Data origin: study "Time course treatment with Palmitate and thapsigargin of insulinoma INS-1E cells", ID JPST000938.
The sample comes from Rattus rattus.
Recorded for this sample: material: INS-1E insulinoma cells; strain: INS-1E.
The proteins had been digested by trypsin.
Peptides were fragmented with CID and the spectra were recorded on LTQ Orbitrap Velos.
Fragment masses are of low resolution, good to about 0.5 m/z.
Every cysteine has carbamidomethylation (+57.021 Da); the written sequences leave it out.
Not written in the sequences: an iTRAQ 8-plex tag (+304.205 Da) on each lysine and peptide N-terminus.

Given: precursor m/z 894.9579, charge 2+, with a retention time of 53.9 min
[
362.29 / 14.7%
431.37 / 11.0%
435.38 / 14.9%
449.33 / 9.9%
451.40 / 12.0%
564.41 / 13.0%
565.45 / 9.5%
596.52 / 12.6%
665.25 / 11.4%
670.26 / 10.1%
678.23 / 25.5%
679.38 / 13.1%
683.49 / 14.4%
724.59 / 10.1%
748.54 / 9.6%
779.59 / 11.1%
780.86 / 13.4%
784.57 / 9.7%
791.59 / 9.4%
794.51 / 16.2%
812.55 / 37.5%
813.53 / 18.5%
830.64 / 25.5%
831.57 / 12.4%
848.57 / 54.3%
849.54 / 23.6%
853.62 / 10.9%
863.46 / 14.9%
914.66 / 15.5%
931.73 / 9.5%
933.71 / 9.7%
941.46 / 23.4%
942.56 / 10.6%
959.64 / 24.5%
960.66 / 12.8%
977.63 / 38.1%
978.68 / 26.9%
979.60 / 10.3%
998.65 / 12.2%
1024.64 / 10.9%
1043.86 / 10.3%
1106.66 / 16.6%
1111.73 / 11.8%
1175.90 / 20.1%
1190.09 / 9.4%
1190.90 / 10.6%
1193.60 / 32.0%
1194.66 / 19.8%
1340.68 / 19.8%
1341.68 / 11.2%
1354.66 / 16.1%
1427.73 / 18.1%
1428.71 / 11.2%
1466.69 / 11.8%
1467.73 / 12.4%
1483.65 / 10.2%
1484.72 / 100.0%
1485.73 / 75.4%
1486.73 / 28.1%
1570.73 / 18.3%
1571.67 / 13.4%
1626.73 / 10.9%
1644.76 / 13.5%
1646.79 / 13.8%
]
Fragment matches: 362.29 is b1, 431.37 is b2-H2O, 435.38 is y3, 449.33 is b2, 564.41 is y4, 596.52 is b3, 678.23 is y5, 679.38 is y5 isotope, 683.49 is b4, 784.57 is a5, 791.59 is y6, 794.51 is b5-H2O, 812.55 is b5, 813.53 is b5 isotope, 848.57 is y7, 849.54 is y7 isotope, 941.46 is b6, 942.56 is b6 isotope, 959.64 is y8-H2O, 960.66 is y8-H2O isotope, 977.63 is y8, 978.68 is y8 isotope, 998.65 is b7, 1106.66 is y9, 1111.73 is b8, 1193.60 is y10, 1194.66 is y10 isotope, 1340.68 is y11, 1341.68 is y11 isotope, 1354.66 is b10, 1427.73 is y12, 1428.71 is y12 isotope, 1483.65 is b11-H2O, 1484.72 is b11-NH3, 1485.73 is b11-NH3 isotope
Top candidate: GSFSEQ[Deamidated]GINEFLR
Conf.: 99%
Formula: C72[13C]7H121N20[15N]O26; Mass error: +0.9 ppm; Matched intensity: 68%; Cleavages seen: 10 of 12; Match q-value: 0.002; Neutral mass: 1787.901 Da; Order not fixed by the main ion series: F11-R13